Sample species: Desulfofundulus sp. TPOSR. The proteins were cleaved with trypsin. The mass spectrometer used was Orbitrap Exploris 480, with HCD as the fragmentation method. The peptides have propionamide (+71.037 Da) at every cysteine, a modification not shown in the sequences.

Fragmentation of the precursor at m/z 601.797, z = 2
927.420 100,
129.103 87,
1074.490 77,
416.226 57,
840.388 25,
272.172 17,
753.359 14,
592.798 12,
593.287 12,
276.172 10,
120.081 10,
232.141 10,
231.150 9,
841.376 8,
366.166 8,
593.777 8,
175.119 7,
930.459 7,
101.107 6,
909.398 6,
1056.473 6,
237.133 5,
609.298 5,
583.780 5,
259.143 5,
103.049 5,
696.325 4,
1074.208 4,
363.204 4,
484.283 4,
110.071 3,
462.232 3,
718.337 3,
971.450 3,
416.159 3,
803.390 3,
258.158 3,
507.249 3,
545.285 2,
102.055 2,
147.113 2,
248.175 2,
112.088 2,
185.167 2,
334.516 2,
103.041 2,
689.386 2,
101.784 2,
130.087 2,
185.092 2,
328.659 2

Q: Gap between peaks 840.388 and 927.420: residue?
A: Observed 87.032, residue mass 87.032, matched to serine (S).

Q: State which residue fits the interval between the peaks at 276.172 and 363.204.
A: The gap equals 87.032 and corresponds to serine (S), which has a residue mass of 87.032.

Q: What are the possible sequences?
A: KFSSGSFTEGR
How sure: secure

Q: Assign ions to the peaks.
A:
* 175.119 = y(1)
* 232.141 = y(2)
* 462.232 = y(4)
* 609.298 = y(5)
* 753.359 = y(7)
* 840.388 = y(8)
* 927.420 = y(9)
* 1074.490 = y(10)
* 276.172 = b(2)
* 363.204 = b(3)
* 971.450 = b(9)
* 1056.473 = y(10)-H2O
* 258.158 = b(2)-H2O
* 259.143 = b(2)-NH3
* 101.107 = a(1)
* 248.175 = a(2)
* 593.287 = prec-NH3^2+
* 102.055 = imm E
* 112.088 = imm R-NH3
* 120.081 = imm F

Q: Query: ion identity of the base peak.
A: m/z 927.420 is y(9): the last 9 residues (SSGSFTEGR), charge 1+.

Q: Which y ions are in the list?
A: y1, y2, y4, y5, y7, y8, y9 and y10.